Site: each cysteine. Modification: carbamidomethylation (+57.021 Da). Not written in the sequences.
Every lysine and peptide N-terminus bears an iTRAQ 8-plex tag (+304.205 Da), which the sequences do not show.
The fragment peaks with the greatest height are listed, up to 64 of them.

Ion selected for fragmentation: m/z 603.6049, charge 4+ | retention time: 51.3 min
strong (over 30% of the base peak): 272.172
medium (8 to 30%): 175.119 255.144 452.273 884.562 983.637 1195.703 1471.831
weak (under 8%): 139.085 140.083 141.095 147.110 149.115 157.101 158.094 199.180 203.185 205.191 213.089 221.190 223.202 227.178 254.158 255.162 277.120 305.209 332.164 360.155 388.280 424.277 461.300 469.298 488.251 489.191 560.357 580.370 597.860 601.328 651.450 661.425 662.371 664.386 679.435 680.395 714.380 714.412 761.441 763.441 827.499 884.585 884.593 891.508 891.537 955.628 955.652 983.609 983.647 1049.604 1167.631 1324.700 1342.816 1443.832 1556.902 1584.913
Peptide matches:
1. FKVPDFELLLLTDPR 99%
Mods: only the fixed ones | Chemical formula: C100[13C]14H183N25[15N]2O29 | Error: -7.5 ppm | Neutral mass: 2410.390 Da
Fragment annotation:
158.094 y1-NH3+
175.119 y1+
213.089 internal-PD
255.144 y2-NH3+
272.172 y2+
277.120 internal-FE
360.155 internal-PDF
452.273 b1+
469.298 internal-ELLL
488.251 y4+
601.328 y5+
714.412 y6+
827.499 y7+
884.585 b2+
955.652 a3+
983.647 b3+
1342.816 b6+
1471.831 b7+
1584.913 b8+

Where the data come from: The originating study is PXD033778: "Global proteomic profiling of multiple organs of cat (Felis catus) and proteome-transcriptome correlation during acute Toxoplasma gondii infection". Sampled organism(s): Felis catus. Digested with trypsin. Mass spectrometer: TripleTOF 5600.